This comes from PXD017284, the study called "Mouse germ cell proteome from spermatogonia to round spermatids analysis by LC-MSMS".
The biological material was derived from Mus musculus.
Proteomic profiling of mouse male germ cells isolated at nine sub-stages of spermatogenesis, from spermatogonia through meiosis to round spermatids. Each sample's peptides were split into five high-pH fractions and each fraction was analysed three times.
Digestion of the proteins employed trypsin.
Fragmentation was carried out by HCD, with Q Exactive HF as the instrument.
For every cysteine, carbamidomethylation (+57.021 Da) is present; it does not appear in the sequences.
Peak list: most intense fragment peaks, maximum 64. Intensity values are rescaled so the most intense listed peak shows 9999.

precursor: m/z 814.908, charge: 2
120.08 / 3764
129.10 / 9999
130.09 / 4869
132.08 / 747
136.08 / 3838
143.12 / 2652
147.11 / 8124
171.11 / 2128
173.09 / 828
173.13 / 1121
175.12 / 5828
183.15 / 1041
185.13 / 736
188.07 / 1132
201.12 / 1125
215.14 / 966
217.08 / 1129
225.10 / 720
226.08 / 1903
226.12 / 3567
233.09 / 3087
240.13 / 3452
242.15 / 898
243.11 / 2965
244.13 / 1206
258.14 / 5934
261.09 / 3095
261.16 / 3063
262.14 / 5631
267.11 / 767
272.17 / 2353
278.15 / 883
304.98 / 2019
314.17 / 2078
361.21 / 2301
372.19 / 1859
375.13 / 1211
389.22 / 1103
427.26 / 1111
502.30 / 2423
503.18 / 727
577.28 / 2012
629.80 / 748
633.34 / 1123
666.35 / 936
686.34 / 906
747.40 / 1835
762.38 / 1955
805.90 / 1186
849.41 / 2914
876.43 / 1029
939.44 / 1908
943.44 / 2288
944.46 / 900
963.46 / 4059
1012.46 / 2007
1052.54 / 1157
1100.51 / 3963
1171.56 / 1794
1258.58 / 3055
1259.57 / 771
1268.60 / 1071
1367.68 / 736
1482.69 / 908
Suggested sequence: GLSLSAHSEGLSEVDK
Posterior probability: 99%
Mods: none; Elemental formula: C68H113N19O27; Backbone bonds with an ion: 13 of 15; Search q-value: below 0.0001; From protein: Dynein light chain Tctex-type protein 2B (Dynlt2b, Q9CQ66); Location: 7-22; Species: Mus musculus
Annotated peaks:
| m/z | ion |
|---|---|
| 147.11 | y1 |
| 262.14 | y2 |
| 361.21 | y3 |
| 577.28 | y5 |
| 747.40 | y7 |
| 876.43 | y8 |
| 963.46 | y9 |
| 1100.51 | y10 |
| 1171.56 | y11 |
| 1258.58 | y12 |
| 629.80 | y12^2 |
| 686.34 | y13^2 |
| 171.11 | b2 |
| 258.14 | b3 |
| 666.35 | b7 |
| 939.44 | b10 |
| 1052.54 | b11 |
| 1268.60 | b13 |
| 1367.68 | b14 |
| 1482.69 | b15 |
| 129.10 | y1-18 |
| 130.09 | y1-17 |
| 244.13 | y2-18 |
| 240.13 | b3-18 |
| 143.12 | a2 |
| 805.90 | prec-18^2 |
| 173.13 | internal LS-28 |
| 201.12 | internal LS |
| 217.08 | internal SE |
| 225.10 | internal HS |